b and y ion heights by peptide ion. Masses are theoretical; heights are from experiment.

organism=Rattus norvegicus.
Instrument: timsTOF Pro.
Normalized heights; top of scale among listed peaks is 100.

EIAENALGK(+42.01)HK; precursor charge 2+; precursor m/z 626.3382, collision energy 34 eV
1122.627 44 = y10
1105.564 34 = b10
1009.543 69 = y9
938.505 58 = y8
809.463 35 = y7
741.378 37 = b7
695.420 100 = y6
628.294 83 = b6
624.383 70 = y5
557.257 24 = b5
511.299 83 = y4
454.277 42 = y3
443.214 30 = b4
314.171 36 = b3
284.172 50 = y2
243.134 52 = b2

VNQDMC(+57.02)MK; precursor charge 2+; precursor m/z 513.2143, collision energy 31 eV
926.353 71 = y7
879.316 6 = b7
812.310 65 = y6
748.275 3 = b6
684.251 100 = y5
588.245 9 = b5
569.224 89 = y4
457.204 3 = b4
438.184 74 = y3
342.177 6 = b3
278.153 13 = y2
214.119 16 = b2

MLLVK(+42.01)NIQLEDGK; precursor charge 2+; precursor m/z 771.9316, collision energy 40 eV
1298.731 20 = y11
1185.647 43 = y10
1095.659 18 = b9
1086.579 100 = y9
982.575 26 = b8
916.473 98 = y8
854.517 45 = b7
802.430 43 = y7
741.433 26 = b6
689.346 82 = y6
627.390 59 = b5
561.288 64 = y5
457.284 66 = b4
448.204 70 = y4
358.216 69 = b3
319.161 71 = y3
245.132 65 = b2
204.134 54 = y2

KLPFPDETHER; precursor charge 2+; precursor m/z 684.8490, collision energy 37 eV
1127.512 33 = y9
1030.459 15 = y8
883.390 38 = y7
827.430 38 = b7
786.338 15 = y6
671.311 77 = y5
542.268 67 = y4
486.307 14 = b4
242.186 100 = b2

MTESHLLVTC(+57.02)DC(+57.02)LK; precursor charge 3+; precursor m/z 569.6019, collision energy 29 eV
1258.628 29 = y10
1121.569 28 = y9
1008.485 80 = y8
911.466 50 = b8
895.401 36 = y7
812.397 27 = b7
796.333 100 = y6
788.379 64 = y13^2
737.855 34 = y12^2
699.313 42 = b6
695.285 59 = y5
673.334 46 = y11^2
586.229 49 = b5
535.254 44 = y4
420.228 41 = y3

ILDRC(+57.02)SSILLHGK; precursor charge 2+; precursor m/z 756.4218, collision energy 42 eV
1308.709 26 = b11
1171.650 48 = b10
1058.566 66 = b9
1014.540 27 = y9
945.482 31 = b8
854.509 31 = y8
832.398 31 = b7
680.445 46 = y6
658.334 29 = b5
567.361 51 = y5
498.303 31 = b4
454.277 52 = y4
342.202 27 = b3
341.193 100 = y3